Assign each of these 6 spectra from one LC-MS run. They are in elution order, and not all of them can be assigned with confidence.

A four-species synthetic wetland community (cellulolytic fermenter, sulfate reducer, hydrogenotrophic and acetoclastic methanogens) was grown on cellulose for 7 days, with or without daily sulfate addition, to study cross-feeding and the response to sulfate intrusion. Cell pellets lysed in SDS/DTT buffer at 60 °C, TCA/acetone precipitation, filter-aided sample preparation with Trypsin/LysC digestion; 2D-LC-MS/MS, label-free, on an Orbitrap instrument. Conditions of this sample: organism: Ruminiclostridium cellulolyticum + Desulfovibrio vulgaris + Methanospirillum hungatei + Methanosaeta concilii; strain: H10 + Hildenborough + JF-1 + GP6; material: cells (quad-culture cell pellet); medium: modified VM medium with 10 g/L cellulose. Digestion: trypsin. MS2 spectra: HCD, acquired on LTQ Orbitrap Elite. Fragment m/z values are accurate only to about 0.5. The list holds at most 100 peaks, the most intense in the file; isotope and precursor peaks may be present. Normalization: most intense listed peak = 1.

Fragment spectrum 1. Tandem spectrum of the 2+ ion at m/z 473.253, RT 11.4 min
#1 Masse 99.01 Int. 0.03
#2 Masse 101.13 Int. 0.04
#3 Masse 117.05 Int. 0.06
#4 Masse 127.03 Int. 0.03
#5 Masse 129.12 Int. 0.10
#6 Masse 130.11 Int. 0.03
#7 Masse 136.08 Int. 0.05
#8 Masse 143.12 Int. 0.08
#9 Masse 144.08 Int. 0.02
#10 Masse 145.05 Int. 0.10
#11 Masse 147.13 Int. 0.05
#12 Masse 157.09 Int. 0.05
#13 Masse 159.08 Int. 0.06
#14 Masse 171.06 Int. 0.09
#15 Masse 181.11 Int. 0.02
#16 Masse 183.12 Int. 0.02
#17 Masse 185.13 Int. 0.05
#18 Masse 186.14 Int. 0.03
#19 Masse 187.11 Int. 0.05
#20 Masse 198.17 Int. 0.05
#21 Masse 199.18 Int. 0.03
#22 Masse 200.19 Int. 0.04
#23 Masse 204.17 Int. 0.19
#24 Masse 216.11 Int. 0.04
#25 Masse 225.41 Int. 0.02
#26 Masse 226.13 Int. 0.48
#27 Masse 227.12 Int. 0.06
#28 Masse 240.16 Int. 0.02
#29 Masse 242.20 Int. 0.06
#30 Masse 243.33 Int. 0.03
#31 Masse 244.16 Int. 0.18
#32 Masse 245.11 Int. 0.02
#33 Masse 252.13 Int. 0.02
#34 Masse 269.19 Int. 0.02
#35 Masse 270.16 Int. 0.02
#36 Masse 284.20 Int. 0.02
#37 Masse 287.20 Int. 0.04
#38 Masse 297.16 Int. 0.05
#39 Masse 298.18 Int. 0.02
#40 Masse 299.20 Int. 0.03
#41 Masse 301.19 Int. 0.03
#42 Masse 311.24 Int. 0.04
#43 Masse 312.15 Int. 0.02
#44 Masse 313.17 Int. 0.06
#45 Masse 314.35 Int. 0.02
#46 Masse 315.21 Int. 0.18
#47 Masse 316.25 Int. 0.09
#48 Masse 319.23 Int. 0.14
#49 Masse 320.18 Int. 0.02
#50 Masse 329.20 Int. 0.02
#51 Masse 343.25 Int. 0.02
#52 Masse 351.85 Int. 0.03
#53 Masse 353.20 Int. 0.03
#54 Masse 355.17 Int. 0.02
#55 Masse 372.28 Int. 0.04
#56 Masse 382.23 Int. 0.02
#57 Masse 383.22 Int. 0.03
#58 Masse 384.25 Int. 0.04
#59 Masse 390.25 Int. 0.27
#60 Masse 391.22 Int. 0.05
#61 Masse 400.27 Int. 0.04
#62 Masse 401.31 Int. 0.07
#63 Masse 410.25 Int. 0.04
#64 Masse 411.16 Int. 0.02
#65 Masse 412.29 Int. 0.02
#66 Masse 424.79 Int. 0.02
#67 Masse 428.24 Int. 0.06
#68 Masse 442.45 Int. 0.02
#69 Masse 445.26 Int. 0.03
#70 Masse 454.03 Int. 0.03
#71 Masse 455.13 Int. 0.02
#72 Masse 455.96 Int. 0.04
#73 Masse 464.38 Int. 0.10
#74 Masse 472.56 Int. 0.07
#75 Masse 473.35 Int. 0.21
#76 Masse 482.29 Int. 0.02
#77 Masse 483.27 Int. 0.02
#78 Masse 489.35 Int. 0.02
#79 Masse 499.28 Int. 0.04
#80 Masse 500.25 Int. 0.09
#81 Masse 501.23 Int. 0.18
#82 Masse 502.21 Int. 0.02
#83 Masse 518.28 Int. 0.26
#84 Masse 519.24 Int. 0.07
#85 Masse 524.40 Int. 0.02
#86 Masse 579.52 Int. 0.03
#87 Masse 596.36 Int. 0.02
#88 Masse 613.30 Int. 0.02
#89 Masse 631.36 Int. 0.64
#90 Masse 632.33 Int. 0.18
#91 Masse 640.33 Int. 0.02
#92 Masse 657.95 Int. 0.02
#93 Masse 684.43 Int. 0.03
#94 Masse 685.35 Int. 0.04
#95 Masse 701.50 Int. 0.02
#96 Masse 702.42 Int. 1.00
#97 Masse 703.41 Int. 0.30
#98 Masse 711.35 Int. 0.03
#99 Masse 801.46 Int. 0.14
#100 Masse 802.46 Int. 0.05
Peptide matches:
- GSVALQADGK (0.99)
What each peak is: a2 at 117.05 | b2-18 at 127.03 | y1-18 at 129.12 | b2 at 145.05 | y1 at 147.13 | y2-17 at 187.11 | y2 at 204.17 | b3-18 at 226.13 | b3 at 244.16 | a4 at 287.20 | b4-18 at 297.16 | y3-18 at 301.19 | b4 at 315.21 | y3 at 319.23 | y4 at 390.25 | y4 isotope at 391.22 | b5-18 at 410.25 | b5 at 428.24 | precursor-18(2+) at 464.38 | y5-18 at 500.25 | y5-17 at 501.23 | y5-17 isotope at 502.21 | y5 at 518.28 | y5 isotope at 519.24 | y6 at 631.36 | y6 isotope at 632.33 | y7-18 at 684.43 | y7-17 at 685.35 | y7 at 702.42 | y7 isotope at 703.41 | y8 at 801.46 | y8 isotope at 802.46

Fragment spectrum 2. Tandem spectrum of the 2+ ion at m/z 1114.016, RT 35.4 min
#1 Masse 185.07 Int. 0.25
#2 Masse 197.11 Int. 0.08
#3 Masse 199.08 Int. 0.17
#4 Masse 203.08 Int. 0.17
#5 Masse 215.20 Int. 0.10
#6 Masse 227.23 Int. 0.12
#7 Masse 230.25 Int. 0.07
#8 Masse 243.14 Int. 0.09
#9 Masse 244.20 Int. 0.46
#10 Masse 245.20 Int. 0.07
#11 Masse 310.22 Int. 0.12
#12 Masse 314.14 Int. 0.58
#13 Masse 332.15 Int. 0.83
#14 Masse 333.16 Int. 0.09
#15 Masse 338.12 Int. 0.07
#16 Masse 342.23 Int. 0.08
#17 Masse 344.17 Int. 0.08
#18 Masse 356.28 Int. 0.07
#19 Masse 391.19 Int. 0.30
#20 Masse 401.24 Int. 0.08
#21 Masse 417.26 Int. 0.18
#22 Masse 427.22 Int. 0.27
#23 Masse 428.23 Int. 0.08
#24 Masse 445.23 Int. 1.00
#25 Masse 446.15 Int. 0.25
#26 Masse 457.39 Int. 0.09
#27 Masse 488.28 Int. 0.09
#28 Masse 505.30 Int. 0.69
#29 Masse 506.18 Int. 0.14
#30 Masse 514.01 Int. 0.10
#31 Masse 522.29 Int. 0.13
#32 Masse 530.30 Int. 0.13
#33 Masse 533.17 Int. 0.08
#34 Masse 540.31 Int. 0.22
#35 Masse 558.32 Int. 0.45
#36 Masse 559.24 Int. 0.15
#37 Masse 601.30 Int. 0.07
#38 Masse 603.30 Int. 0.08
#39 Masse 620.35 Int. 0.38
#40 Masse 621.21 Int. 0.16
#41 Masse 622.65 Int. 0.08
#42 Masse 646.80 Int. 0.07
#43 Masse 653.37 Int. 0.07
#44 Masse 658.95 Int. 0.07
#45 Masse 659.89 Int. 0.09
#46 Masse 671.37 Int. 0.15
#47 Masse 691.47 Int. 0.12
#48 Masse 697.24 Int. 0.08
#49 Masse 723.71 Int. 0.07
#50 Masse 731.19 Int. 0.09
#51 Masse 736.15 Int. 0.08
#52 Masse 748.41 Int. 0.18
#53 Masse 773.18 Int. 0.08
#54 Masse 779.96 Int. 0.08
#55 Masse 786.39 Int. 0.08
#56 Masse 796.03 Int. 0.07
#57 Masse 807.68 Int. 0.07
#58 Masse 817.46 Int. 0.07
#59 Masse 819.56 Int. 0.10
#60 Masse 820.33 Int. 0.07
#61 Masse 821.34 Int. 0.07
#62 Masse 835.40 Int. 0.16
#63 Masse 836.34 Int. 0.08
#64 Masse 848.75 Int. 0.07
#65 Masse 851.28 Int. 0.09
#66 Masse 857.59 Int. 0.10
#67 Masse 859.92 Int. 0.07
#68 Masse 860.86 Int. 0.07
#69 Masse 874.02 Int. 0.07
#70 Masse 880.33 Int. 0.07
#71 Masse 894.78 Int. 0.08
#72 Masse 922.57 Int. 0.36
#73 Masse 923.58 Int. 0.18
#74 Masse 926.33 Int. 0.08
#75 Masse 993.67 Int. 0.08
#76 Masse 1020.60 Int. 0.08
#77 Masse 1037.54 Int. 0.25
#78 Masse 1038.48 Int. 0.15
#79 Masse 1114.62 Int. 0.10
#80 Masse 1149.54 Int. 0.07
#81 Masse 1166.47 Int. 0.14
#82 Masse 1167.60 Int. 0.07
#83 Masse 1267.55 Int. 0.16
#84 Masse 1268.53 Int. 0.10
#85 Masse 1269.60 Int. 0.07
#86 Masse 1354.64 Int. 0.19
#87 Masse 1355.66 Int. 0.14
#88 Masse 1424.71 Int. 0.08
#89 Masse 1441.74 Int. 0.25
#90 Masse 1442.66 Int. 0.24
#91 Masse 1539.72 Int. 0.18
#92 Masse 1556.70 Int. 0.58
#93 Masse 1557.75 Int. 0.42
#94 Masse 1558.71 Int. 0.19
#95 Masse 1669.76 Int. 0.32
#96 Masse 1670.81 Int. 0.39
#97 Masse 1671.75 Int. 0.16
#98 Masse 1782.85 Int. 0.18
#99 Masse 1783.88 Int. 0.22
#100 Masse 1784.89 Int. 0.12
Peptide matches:
- TTEIIIDSSTEDSSGAN(+0.98)NFPK (0.75)
- TTEIIIDSSTEDSSGANN(+0.98)FPK (0.25)
Positional isomers that this scan does not fully resolve.
What each peak is (top candidate): b2-18 at 185.07 | b2 at 203.08 | y2-17 at 227.23 | y2 at 244.20 | b3-18 at 314.14 | b3 at 332.15 | y3 at 391.19 | a4 at 417.26 | b4-18 at 427.22 | b4 at 445.23 | b4 isotope at 446.15 | y4-17 at 488.28 | y4 at 505.30 | y4 isotope at 506.18 | a5 at 530.30 | b5-18 at 540.31 | b5 at 558.32 | b5 isotope at 559.24 | y5-17 at 603.30 | y5 at 620.35 | y5 isotope at 621.21 | b6-18 at 653.37 | b6 at 671.37 | y6 at 691.47 | y7 at 748.41 | b7 at 786.39 | y8-18 at 817.46 | y8 at 835.40 | y8 isotope at 836.34 | y9 at 922.57 | y9 isotope at 923.58 | y10-17 at 1020.60 | y10 at 1037.54 | y10 isotope at 1038.48 | y11-17 at 1149.54 | y11 at 1166.47 | y11 isotope at 1167.60 | y12 at 1267.55 | y12 isotope at 1268.53 | y13 at 1354.64 | y13 isotope at 1355.66 | y14 at 1441.74 | y14 isotope at 1442.66 | y15 at 1556.70 | y15 isotope at 1557.75 | y16 at 1669.76 | y16 isotope at 1670.81 | y17 at 1782.85 | y17 isotope at 1783.88

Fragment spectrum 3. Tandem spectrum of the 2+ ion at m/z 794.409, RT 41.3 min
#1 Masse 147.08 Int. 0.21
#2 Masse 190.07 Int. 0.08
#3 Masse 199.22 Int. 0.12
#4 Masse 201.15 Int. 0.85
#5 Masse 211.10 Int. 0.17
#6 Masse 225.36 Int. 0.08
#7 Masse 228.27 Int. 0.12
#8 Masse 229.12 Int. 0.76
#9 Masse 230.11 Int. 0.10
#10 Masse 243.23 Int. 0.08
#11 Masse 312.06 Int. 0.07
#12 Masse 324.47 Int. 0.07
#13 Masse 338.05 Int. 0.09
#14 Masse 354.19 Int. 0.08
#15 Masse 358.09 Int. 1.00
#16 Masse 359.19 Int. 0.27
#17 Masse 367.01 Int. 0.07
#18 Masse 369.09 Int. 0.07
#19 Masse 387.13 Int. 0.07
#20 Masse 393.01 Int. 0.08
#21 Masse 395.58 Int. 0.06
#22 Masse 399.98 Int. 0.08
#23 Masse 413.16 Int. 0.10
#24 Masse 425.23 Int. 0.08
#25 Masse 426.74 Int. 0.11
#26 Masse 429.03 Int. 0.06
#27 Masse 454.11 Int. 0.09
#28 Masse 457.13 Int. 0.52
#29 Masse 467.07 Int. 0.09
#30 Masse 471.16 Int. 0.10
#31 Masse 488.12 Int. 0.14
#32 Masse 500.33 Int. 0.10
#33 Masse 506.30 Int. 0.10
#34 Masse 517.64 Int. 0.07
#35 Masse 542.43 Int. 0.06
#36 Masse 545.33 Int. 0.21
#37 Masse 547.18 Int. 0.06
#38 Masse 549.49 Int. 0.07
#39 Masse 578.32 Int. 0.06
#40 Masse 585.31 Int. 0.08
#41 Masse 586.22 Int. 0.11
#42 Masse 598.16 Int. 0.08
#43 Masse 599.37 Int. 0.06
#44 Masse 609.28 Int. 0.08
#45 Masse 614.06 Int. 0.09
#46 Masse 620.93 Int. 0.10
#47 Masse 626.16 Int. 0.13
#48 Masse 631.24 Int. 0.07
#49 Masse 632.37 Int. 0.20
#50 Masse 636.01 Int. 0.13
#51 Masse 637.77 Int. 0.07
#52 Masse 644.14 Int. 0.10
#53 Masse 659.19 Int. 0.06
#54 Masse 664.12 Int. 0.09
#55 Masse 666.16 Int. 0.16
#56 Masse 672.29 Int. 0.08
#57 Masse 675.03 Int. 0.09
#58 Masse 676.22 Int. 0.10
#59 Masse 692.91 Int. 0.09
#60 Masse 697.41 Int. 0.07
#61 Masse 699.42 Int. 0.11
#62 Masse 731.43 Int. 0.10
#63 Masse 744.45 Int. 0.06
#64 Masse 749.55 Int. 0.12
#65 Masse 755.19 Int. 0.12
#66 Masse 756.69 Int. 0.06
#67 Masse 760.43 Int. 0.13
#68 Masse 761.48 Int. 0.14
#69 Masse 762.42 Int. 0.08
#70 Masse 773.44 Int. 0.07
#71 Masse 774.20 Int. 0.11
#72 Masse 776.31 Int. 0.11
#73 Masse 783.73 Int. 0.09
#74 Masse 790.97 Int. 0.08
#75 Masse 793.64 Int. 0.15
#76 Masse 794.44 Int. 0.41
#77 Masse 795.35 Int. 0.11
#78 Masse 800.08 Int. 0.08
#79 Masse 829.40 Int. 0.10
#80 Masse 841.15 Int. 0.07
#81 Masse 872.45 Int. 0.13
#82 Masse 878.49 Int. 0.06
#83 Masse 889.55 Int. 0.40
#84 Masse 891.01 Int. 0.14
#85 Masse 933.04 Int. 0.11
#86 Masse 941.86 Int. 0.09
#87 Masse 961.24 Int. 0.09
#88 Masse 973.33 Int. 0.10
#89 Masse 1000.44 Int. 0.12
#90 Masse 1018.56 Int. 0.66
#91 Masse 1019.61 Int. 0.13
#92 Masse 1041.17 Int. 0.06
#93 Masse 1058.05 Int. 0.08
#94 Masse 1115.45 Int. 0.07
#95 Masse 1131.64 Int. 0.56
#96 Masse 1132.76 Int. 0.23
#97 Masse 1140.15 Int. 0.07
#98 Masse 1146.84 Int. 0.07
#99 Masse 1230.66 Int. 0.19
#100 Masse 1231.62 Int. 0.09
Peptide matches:
- DIEVLQ(+0.98)EQSGELVK (0.98)
What each peak is: y1 at 147.08 | a2 at 201.15 | b2-18 at 211.10 | y2-18 at 228.27 | b2 at 229.12 | b3 at 358.09 | b4 at 457.13 | a5 at 542.43 | y5 at 545.33 | y6 at 632.37 | b6 at 699.42 | y7 at 760.43 | y8-17 at 872.45 | y8 at 889.55 | y9 at 1018.56 | y9 isotope at 1019.61 | y10 at 1131.64 | y10 isotope at 1132.76 | y11 at 1230.66 | y11 isotope at 1231.62

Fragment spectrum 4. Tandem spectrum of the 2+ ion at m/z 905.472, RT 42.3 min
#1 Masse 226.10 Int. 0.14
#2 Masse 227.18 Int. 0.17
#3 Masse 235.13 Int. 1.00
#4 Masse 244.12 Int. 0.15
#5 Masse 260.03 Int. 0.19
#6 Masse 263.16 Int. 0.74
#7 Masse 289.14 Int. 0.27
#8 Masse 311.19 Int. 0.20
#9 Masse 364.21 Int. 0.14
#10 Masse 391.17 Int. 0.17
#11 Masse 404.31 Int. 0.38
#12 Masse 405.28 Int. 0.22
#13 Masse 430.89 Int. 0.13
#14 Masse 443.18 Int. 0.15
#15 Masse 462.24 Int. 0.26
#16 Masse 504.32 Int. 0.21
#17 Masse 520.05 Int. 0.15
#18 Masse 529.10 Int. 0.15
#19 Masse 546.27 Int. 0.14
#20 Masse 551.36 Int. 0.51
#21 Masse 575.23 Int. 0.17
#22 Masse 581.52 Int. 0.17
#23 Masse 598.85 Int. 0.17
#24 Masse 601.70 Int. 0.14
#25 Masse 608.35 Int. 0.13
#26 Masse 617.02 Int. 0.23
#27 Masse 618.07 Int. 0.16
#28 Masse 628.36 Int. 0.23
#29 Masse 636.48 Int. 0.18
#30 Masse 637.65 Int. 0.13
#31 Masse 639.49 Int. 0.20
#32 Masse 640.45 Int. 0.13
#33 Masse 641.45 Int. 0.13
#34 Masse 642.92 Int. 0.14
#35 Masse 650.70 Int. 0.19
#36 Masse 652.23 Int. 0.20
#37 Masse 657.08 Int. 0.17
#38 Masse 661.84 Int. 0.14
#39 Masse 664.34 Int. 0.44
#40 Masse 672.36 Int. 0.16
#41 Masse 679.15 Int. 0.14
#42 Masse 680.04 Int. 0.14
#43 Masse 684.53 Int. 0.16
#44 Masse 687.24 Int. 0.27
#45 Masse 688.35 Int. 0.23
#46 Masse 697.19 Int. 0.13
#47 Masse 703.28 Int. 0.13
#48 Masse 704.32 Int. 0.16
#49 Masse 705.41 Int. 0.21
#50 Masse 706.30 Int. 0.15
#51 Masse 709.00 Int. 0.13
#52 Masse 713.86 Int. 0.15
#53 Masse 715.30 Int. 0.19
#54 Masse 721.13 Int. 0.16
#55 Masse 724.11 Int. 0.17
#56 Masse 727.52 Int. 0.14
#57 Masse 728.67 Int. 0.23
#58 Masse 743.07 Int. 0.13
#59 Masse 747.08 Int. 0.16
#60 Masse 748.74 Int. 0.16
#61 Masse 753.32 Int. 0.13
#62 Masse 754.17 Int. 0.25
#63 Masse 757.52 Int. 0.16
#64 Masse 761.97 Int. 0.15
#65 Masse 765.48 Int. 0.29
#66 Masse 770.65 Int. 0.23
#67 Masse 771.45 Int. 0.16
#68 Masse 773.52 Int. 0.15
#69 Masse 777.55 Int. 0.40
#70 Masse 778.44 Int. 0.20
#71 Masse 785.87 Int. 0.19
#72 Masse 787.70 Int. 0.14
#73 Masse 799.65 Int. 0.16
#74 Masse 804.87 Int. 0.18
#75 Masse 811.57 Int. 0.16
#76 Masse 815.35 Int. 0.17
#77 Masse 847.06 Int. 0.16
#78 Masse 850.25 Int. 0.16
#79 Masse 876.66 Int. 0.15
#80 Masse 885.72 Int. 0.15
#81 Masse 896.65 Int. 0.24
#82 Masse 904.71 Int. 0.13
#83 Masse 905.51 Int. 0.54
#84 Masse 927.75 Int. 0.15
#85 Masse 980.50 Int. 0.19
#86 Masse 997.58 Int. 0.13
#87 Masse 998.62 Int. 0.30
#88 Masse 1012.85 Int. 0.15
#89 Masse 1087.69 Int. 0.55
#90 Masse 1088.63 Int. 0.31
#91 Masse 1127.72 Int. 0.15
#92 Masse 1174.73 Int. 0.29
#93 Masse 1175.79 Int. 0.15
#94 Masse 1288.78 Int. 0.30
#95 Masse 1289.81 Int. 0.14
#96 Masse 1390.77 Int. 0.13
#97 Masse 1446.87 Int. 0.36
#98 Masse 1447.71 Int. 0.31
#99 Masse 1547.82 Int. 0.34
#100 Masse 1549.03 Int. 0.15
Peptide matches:
- VYTGTNSPNVLLFDKAA (0.99)
What each peak is: a2 at 235.13 | b2 at 263.16 | y3 at 289.14 | b3 at 364.21 | y4 at 404.31 | b5-18 at 504.32 | y5 at 551.36 | a6 at 608.35 | y6 at 664.34 | b7-18 at 705.41 | y14(2+) at 724.11 | y7 at 777.55 | y7 isotope at 778.44 | y8 at 876.66 | precursor-18(2+) at 896.65 | y10 at 1087.69 | y10 isotope at 1088.63 | y11 at 1174.73 | y11 isotope at 1175.79 | y12 at 1288.78 | y12 isotope at 1289.81 | y14 at 1446.87 | y14 isotope at 1447.71 | y15 at 1547.82

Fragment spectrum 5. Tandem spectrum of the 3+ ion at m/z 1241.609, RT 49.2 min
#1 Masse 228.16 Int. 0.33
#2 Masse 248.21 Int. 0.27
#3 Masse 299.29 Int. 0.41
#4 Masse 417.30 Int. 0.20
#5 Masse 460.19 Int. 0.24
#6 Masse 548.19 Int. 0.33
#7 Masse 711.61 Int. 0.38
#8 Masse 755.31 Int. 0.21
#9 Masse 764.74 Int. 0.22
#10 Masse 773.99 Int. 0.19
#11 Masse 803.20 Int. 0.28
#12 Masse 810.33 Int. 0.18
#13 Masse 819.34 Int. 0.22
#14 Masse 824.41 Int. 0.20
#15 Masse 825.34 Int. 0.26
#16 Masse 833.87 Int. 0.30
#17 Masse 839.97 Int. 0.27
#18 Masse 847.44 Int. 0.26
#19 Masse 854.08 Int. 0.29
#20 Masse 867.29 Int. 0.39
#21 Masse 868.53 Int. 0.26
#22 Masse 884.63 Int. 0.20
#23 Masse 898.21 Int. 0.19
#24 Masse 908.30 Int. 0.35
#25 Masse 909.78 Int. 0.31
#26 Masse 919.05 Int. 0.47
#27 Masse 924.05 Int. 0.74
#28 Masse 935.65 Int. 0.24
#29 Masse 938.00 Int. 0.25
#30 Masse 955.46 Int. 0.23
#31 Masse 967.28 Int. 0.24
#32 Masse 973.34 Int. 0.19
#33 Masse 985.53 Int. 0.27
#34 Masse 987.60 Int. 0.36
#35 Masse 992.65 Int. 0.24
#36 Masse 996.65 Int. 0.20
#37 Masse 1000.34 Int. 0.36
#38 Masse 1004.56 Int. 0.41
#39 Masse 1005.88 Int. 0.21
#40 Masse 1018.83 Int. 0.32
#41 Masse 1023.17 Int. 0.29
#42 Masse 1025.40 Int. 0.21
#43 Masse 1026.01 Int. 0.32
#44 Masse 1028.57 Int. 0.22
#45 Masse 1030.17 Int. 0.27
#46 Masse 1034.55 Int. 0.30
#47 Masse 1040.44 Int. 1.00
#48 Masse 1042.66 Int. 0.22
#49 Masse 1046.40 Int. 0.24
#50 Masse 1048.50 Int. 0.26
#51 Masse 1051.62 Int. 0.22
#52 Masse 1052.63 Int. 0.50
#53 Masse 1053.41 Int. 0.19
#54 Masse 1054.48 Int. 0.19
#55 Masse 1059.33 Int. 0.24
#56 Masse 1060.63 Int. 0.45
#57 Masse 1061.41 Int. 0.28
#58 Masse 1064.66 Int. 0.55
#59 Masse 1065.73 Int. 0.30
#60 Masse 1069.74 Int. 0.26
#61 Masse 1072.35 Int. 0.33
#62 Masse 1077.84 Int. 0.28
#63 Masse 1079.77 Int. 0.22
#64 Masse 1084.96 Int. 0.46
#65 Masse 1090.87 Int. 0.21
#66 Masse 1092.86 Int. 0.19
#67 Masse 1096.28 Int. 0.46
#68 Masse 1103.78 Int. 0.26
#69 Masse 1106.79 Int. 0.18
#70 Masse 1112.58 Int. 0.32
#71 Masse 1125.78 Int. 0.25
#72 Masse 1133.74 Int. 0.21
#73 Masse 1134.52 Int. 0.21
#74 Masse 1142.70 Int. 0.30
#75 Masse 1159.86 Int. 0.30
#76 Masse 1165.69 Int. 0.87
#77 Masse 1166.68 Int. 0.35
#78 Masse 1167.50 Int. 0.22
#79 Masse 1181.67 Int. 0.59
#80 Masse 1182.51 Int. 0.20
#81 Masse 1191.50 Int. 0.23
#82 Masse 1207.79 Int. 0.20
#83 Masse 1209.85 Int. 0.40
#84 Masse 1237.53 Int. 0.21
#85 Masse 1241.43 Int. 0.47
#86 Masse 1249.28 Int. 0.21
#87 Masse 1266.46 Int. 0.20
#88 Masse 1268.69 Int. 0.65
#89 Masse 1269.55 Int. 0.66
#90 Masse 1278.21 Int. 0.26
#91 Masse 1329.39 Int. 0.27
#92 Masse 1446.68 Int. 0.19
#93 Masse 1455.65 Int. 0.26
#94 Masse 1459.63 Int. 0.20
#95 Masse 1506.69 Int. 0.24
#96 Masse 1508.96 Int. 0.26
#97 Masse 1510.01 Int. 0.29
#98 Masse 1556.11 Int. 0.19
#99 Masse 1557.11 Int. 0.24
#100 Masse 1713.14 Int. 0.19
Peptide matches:
- NIAIGKNPQQTPVSDIMTTGVTSVSPDM(+15.99)EMSQVTK at M+2 (0.35)
- NIAIGKNPQQTPVSDIMTTGVTSVSPDMEM(+15.99)SQVTK at M+2 (0.30)
- NIAIGKNPQ(+0.98)QTPVSDIMTTGVTSVSPDM(+15.99)EMSQVTK at M+1 (0.10)
- NIAIGKNPQQTPVSDIMTTGVTSVSPDM(+15.99)EMSQ(+0.98)VTK at M+1 (0.05)
- anything else (0.20)
What each peak is (top candidate): b2 at 228.16 | y2 at 248.21 | b3 at 299.29 | b7 at 711.61 | y17-18(2+) at 898.21 | b19-18(2+) at 996.65 | b19(2+) at 1005.88 | y19(2+) at 1023.17 | b10 at 1064.66 | b10 isotope at 1065.73 | y20(2+) at 1079.77 | y30(3+) at 1084.96 | b22(2+) at 1134.52 | b11 or y33(3+) at 1165.69 | y10 at 1181.67 | y10 isotope at 1182.51 | y11 at 1268.69 | y25(2+) at 1329.39

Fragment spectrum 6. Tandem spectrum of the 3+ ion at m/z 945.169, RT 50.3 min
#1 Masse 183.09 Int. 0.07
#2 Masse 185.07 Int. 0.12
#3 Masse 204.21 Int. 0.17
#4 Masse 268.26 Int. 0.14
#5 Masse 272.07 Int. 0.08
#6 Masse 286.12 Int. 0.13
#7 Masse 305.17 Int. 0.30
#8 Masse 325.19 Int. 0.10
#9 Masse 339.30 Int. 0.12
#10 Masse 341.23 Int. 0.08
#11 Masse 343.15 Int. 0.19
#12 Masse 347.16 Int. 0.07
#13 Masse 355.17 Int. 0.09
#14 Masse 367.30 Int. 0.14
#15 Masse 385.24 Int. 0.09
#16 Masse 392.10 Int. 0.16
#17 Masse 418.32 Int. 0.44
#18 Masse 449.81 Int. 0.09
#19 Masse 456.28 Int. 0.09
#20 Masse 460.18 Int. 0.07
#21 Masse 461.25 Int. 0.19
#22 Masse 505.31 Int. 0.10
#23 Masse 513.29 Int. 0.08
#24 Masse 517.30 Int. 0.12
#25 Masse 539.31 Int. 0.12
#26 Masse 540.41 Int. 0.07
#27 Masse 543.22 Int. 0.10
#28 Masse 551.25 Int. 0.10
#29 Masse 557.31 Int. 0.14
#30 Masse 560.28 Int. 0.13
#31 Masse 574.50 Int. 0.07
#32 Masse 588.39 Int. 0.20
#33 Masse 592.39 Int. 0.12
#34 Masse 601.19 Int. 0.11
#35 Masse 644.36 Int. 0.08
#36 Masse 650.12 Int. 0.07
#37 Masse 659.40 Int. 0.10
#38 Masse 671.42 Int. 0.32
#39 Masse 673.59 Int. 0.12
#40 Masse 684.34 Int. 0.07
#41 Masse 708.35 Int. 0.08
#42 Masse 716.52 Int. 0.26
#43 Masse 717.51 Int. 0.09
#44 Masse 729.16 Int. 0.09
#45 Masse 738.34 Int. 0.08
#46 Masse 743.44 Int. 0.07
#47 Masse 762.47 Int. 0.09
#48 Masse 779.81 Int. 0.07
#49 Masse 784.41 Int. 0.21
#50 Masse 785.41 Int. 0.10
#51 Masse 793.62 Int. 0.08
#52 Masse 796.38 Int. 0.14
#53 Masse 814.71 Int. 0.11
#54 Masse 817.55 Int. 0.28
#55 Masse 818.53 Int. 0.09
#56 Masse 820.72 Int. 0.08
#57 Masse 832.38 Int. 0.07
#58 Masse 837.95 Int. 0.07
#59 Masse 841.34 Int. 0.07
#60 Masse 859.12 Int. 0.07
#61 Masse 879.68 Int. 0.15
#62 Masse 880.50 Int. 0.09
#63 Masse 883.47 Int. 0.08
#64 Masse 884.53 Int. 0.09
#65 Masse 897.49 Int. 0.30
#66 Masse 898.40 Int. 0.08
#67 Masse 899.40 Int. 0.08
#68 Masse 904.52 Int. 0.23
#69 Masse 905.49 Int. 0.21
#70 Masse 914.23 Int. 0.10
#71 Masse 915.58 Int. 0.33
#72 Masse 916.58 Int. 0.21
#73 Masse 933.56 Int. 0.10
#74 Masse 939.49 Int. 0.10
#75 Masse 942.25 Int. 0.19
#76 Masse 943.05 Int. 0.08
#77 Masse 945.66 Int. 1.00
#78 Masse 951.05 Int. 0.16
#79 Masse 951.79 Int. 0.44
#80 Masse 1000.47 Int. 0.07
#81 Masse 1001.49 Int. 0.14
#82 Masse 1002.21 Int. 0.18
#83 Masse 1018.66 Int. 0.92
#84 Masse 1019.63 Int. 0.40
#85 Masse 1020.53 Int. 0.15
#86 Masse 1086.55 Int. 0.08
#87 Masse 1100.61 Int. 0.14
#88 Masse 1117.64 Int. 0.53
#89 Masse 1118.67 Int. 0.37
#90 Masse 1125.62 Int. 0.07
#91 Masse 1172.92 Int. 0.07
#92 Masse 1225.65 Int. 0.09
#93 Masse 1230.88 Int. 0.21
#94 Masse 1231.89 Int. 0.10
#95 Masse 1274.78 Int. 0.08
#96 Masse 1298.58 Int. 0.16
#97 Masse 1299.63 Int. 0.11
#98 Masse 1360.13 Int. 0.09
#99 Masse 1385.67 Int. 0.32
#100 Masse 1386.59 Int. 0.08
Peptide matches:
- IATVATSSTTPINW(+31.99)QLVNSTGAAVLTGK (0.85)
- anything else (0.15)
What each peak is: y2 at 204.21 | b3-18 at 268.26 | y3 at 305.17 | b4-18 at 367.30 | b4 at 385.24 | y4 at 418.32 | b5 at 456.28 | y5 at 517.30 | b6 at 557.31 | y6 at 588.39 | b7 at 644.36 | y7 at 659.40 | y8 at 716.52 | y8 isotope at 717.51 | b14(2+) at 738.34 | b15-18(2+) at 793.62 | y9 at 817.55 | y9 isotope at 818.53 | b9 at 832.38 | b16(2+) at 859.12 | y10 at 904.52 | b10-18 at 915.58 | b10-18 isotope at 916.58 | b10 at 933.56 | precursor-18(3+) at 939.49 | y18(2+) at 951.05 | y19(2+) or y11-17 at 1001.49 | y11 at 1018.66 | y11 isotope at 1019.63 | y12-17 at 1100.61 | y12 at 1117.64 | y12 isotope at 1118.67 | b12-18 at 1125.62 | y13 at 1230.88 | y13 isotope at 1231.89 | y25(2+) at 1274.78